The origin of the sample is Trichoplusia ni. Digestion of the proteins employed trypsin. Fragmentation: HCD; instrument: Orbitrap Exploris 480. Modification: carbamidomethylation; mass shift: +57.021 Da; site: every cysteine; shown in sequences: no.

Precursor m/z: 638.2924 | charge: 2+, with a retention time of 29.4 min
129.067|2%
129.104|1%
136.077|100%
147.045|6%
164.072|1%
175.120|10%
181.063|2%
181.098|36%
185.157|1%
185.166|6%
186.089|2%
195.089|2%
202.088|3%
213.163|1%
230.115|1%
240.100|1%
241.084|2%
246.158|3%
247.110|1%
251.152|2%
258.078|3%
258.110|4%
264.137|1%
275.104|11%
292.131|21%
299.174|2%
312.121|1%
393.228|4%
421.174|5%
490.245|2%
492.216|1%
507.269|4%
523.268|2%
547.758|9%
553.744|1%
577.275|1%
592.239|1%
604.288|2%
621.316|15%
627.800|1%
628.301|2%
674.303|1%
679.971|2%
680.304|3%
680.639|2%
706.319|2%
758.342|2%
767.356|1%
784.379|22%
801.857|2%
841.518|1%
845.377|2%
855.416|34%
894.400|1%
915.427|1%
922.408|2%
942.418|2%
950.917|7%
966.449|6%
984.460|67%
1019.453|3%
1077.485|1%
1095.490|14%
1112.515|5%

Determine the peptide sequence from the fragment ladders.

Converting the precursor at m/z 638.2924 (2+) to neutral mass gives 1274.570 Da.

For the y series, read from the C-terminus and start from water plus a proton (19.018):
y1 175.120: +156.102 = R
y2 246.158: +71.038 = A
y3 393.228: +147.070 = F
y4 507.269: +114.041 = N
y5 621.316: +114.047 = N
y6 784.379: +163.063 = Y
y7 855.416: +71.037 = A
y8 984.460: +129.044 = E
y9 1112.515: +128.055 = Q
The whole peptide (MH+) lies 163.06 above the last y ion, matching Y

Stepping through the b ions from the N-terminus, beginning from a proton (1.007):
b2 292.131: +291.124 = perhaps Q + Y (order unknown)
b3 421.174: +129.043 = E
b4 492.216: +71.042 = A

The spectrum matches YQEAYNNFAR, whose calculated mass is 1274.568 Da.

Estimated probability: 99%
Matched peaks: 136.077 -> imm. Y; 984.460 -> y8; 855.416 -> y7; 784.379 -> y6; 292.131 -> b2; 621.316 -> y5; 1095.490 -> y9-NH3; 275.104 -> b2-NH3; 175.120 -> y1; 547.758 -> y9-H2O++; 966.449 -> y8-H2O; 421.174 -> b3; 1112.515 -> y9; 507.269 -> y4; 258.110 -> internal QE; 393.228 -> y3; 246.158 -> y2; 604.288 -> y5-NH3; 490.245 -> y4-NH3; 264.137 -> a2; 240.100 -> internal QE-H2O; 767.356 -> y6-NH3; 230.115 -> internal QE-CO; 492.216 -> b4